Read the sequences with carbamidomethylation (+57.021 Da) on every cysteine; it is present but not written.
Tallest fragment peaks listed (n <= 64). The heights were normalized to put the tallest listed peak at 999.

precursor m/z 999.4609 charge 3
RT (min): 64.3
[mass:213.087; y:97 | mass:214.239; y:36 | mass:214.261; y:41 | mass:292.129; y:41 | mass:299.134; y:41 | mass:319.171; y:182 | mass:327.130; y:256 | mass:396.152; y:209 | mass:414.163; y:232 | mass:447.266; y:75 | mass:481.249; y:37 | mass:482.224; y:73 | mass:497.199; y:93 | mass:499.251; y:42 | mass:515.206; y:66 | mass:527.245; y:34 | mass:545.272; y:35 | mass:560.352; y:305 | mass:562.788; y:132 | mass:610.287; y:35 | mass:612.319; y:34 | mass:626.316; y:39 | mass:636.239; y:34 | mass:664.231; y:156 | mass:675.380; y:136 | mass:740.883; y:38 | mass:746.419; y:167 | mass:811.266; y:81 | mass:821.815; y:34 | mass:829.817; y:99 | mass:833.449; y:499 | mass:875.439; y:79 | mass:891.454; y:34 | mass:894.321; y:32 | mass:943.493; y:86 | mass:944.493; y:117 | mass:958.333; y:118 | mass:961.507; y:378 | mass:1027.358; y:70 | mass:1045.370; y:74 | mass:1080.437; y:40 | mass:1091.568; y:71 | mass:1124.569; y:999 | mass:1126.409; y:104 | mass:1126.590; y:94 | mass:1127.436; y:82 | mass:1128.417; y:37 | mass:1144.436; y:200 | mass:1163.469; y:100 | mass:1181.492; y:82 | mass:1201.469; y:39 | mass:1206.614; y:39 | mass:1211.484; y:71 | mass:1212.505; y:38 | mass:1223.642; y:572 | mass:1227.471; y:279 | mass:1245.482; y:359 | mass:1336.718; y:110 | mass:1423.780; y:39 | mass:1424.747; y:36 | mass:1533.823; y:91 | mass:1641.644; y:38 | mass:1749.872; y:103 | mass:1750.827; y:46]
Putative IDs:
1. Q(deam)DGGGEHMFSVTPDNSLVYQSADLKGSR: fair
Labelled peaks:
y3 319.17
y4 447.27
y5 560.35
y6 675.38
y7 746.42
y8 833.45
y9 961.51
y9^2+ 481.25
y10 1124.57
y10^2+ 562.79
y11 1223.64
y11^2+ 612.32
y12 1336.72
y13 1423.78
y16 1749.87
y16^2+ 875.44
y9-H2O 943.49
y9-NH3 944.49
y11-NH3 1206.61
b7-H2O 664.23
b16-H2O^2+ 821.82
PD internal 213.09
YQ internal 292.13
PDN internal 327.13
PDNS internal 414.16
PDNSL internal 527.25
PDNSLV internal 626.32

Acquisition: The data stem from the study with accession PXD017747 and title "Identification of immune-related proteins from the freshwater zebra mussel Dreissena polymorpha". The sample originates from Dreissena polymorpha. The proteins underwent trypsin digestion. Note that the instrument was Q Exactive HF.